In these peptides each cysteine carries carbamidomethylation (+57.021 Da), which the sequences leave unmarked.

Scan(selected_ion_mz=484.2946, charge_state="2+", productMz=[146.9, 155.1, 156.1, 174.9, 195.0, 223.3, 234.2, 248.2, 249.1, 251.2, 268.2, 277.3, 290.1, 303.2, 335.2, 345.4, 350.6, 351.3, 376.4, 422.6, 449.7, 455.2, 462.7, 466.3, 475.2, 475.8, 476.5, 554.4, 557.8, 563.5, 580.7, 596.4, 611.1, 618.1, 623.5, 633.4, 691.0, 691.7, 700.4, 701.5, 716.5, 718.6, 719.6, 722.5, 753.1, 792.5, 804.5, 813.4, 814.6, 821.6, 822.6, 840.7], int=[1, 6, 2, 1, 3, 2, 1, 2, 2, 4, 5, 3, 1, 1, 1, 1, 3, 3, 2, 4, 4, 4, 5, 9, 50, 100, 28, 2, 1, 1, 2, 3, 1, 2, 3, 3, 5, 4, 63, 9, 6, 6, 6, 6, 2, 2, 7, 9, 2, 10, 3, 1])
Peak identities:
* 700.4 = y6
* 813.4 = y7
* 155.1 = b1
* 268.2 = b2
* 722.5 = b6
* 821.6 = b7
* 251.2 = b2-NH3
* 804.5 = b7-NH3
* 466.3 = a4
* 475.2 = precursor-H2O²⁺
* 701.5 = y6 iso1
* 822.6 = b7 iso1
Proposed peptide: [+26.0157]-KLPEEVVK (confidence 80%)

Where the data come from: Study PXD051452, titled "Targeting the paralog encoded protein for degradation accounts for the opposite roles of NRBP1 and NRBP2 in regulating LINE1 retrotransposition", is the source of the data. Sampled organism(s): Homo sapiens. Conditions of this sample: strain: MCF-7; material: cells; extract: immunoprecipitate, in-gel trypsin digest. The proteins had been digested by trypsin. Fragment m/z values are accurate only to about 0.5.